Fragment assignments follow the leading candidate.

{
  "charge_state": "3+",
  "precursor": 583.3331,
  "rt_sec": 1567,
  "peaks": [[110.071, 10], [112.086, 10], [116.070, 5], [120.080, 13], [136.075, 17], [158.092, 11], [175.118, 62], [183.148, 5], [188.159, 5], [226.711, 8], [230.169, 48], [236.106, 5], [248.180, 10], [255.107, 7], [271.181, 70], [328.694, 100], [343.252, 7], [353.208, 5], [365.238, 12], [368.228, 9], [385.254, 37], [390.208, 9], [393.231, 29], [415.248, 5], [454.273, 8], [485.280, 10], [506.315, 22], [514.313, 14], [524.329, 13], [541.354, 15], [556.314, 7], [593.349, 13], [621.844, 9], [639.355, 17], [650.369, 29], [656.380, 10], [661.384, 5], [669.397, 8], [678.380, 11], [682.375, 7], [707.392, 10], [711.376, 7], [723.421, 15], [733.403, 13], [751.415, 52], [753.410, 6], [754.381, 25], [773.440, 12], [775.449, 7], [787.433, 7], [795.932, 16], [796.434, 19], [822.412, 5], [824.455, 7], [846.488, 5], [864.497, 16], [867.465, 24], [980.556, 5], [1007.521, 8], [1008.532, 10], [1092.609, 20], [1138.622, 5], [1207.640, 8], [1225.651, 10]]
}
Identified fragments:
mz,ion
175.118,y1 +R
385.254,y3 +PI
541.354,y4 +R
271.181,y4++
656.380,y5 +D
328.694,y5++
621.844,y11++
678.380,y12++ +I
393.231,b1 +[+229.1629]-Y
506.315,b2 +I
593.349,b3 +S
650.369,b4 +G
751.415,b5 +T
864.497,b6 +I
1092.609,b8 +LD
1207.640,b9 +D
682.375,b10++ +R
787.433,b12++ +PI
158.092,y1-NH3
368.228,y3-NH3
524.329,y4-NH3
639.355,y5-NH3
754.381,y6-NH3
867.465,y7-NH3
980.556,y8-NH3
1138.622,y10-NH3
1225.651,y11-NH3
733.403,b5-H2O
846.488,b6-H2O
365.238,a1
723.421,a5
112.086,R-NH3 immonium
136.075,Y immonium
230.169,tag ion
What it could be:
1. [+229.1629]-YISGTILDDRPIR	very high, 99%
Modified residues: a TMT 6/10/11-plex tag on the N-terminus
Calculated monoisotopic mass: 1746.9831 Da
Precursor mass error: -3.2 ppm
Bond coverage: 10 of 12
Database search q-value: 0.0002
Precursor neutral mass: 1746.977 Da

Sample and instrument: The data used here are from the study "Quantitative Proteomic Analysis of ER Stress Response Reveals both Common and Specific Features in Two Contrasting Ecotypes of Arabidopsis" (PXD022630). The biological material was derived from Arabidopsis thaliana. Conditions of this sample: material: whole seedlings. Digestion: trypsin. For these measurements the instrument was Q Exactive and fragmentation was done by HCD.